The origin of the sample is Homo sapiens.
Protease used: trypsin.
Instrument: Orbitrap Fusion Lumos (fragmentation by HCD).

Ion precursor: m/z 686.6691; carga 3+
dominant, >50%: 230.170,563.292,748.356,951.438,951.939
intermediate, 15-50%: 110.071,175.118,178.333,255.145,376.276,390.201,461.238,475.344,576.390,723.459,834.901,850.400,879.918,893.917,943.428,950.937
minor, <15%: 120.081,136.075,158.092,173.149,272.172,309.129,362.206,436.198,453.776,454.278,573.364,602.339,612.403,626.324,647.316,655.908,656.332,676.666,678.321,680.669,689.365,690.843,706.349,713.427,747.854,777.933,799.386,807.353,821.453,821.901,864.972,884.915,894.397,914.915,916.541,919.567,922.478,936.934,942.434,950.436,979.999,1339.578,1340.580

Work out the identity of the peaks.
175.118,y1 +R
272.172,y2 +P
563.292,y5 +FGS
678.321,y6 +D
706.349,y10++
799.386,y11++ +W
834.901,y12++ +A
390.201,b1 +[+229.1629]-C[+57.0215]
461.238,b2 +A
647.316,b3 +W
807.353,b4 +C[+57.0215]
626.324,b6++ +SK[+229.1629]
690.843,b7++ +E
748.356,b8++ +D
821.901,b9++ +F
850.400,b10++ +G
893.917,b11++ +S
942.434,b12++ +P
158.092,y1-NH3
255.145,y2-NH3
884.915,b11-H2O++
362.206,a1
680.669,precursor-H2O+++
689.365,int. SK[+229.1629]ED
120.081,Imm-F
230.170,intact tag

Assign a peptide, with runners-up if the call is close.
[+229.1629]-C[+57.0215]AWC[+57.0215]SK[+229.1629]EDFGSPR
Certainty: 99%